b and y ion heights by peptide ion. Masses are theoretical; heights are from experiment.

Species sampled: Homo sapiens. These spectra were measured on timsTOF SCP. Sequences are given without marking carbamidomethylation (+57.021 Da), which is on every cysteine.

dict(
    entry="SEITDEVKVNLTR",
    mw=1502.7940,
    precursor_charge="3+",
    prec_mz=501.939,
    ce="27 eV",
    mass_to_charge=np.array([431.214, 479.788, 503.294, 537.301, 546.241, 587.825, 644.367, 730.457, 902.447]),
    abundance=np.array([190, 450, 564, 465, 480, 999, 604, 395, 250]),
    annotation=["b4", "y8^2", "y4", "y9^2", "b5", "y10^2", "y11^2", "y6", "b8"]
)

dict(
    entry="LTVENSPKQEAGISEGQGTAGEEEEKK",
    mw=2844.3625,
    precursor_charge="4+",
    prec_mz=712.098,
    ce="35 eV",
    mass_to_charge=np.array([314.207, 563.791, 603.286, 631.797, 644.325, 696.318, 739.834, 791.378, 824.887, 848.400, 860.405, 988.956, 1020.484, 1077.506, 1092.524, 1254.632]),
    abundance=np.array([409, 999, 180, 819, 603, 784, 728, 62, 423, 451, 666, 631, 430, 458, 513, 312]),
    annotation=["b3", "b10^2", "y11^2", "y12^2", "b6", "y13^2", "y14^2", "y6", "y16^2", "y7", "y17^2", "y19^2", "y9", "y10", "b22^2", "b12"]
)

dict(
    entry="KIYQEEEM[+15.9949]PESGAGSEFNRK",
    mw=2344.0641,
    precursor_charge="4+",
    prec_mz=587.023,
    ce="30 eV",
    mass_to_charge=np.array([526.760, 639.807, 693.368, 780.400, 791.393, 920.436, 1052.512]),
    abundance=np.array([999, 781, 804, 548, 631, 428, 353]),
    annotation=["y10^2", "y12^2", "y5", "y6", "b6", "b7", "y10"]
)

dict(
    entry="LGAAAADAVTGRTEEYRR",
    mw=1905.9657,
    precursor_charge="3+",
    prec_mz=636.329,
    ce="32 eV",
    mass_to_charge=np.array([242.150, 313.187, 384.224, 455.261, 533.773, 570.288, 584.297, 623.326, 633.831, 641.325, 669.350, 726.863, 752.369, 762.382, 788.884, 797.900, 833.419, 868.937, 897.448, 898.463]),
    abundance=np.array([488, 627, 412, 529, 581, 534, 633, 645, 482, 465, 726, 581, 598, 587, 436, 999, 668, 883, 685, 453]),
    annotation=["b3", "b4", "b5", "b6", "y8^2", "b7", "y9^2", "y4", "y10^2", "b8", "y11^2", "y12^2", "y5", "y13^2", "b16^2", "y14^2", "y15^2", "y16^2", "y17^2", "b11"]
)

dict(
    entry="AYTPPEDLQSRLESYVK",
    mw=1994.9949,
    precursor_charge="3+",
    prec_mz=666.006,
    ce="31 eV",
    mass_to_charge=np.array([235.108, 336.155, 555.301, 611.843, 669.357, 738.403, 782.404, 830.931, 881.455, 925.452]),
    abundance=np.array([576, 419, 999, 619, 719, 471, 571, 785, 633, 342]),
    annotation=["b2", "b3", "y9^2", "y10^2", "y11^2", "y6", "y13^2", "y14^2", "y15^2", "b16^2"]
)

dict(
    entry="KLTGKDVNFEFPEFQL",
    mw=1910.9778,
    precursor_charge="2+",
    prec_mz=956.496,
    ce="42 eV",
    mass_to_charge=np.array([407.229, 528.350, 536.271, 633.324, 742.446, 780.393, 909.435, 1132.600, 1279.668, 1505.763]),
    abundance=np.array([930, 295, 747, 999, 382, 625, 712, 895, 686, 339]),
    annotation=["y3", "b5", "y4", "y5", "b7", "y6", "y7", "b10", "b11", "b13"]
)

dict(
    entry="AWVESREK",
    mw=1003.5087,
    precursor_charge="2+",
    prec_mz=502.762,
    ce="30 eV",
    mass_to_charge=np.array([258.124, 276.155, 357.192, 486.235, 519.289, 648.331, 729.368, 747.400, 858.410, 933.479]),
    abundance=np.array([111, 138, 68, 282, 281, 271, 141, 999, 162, 68]),
    annotation=["b2", "y2", "b3", "b4", "y4", "y5", "b6", "y6", "b7", "y7"]
)

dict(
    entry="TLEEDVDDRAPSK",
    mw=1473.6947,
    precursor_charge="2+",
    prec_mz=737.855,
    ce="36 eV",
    mass_to_charge=np.array([215.139, 344.182, 402.235, 473.224, 558.336, 588.251, 673.363, 687.320, 788.390, 802.346, 887.458, 917.373, 1002.485, 1131.528]),
    abundance=np.array([829, 782, 999, 443, 490, 613, 198, 368, 613, 179, 575, 471, 631, 320]),
    annotation=["b2", "b3", "y4", "b4", "y5", "b5", "y6", "b6", "y7", "b7", "y8", "b8", "y9", "y10"]
)